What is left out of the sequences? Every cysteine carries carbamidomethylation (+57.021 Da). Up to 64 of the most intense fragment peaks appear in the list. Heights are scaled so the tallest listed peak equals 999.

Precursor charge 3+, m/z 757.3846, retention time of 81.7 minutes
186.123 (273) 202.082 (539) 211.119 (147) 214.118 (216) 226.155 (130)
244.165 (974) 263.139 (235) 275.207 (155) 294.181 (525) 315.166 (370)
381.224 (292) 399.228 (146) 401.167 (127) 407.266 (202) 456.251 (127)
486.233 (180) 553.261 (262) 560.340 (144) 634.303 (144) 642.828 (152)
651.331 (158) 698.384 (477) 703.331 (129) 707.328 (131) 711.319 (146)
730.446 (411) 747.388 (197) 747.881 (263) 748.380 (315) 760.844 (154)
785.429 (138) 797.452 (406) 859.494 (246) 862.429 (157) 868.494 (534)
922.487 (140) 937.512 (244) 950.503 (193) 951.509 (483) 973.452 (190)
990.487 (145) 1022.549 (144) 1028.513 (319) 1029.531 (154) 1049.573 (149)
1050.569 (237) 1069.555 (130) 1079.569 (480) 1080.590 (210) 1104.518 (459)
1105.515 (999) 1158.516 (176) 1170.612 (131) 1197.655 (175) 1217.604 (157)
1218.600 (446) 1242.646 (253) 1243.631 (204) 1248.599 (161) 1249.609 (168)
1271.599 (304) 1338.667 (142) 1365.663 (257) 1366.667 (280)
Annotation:
mz,ion
275.207,y2 +KK
560.340,y5 +DAV
730.446,y7 +GI
859.494,y8 +E
1022.549,y9 +Y
1079.569,y10 +G
1242.646,y11 +Y
456.251,b4
698.384,b6 +IE
797.452,b7 +V
399.228,b7²⁺
868.494,b8 +A
1028.513,b9 +C
1248.599,b11 +YG
1249.609,b11+i
Top candidate: IRADIEVACYGYEGIDAVKK (confidence 99%)
Mods: only the fixed ones | Calculated monoisotopic mass: 2269.1413 Da | Mass error: -4.1 ppm | Bond coverage: 11 of 19 | Order not shown by the fragments: I1-D4, I5-E6, G14-I15, D16-V18

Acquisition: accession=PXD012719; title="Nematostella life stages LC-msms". The sample under study is from Nematostella vectensis. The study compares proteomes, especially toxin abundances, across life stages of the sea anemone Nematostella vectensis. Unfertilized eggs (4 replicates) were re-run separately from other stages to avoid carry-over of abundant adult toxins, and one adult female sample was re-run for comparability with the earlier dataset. The digest was prepared with trypsin. For these measurements the instrument was Q Exactive and fragmentation was done by HCD.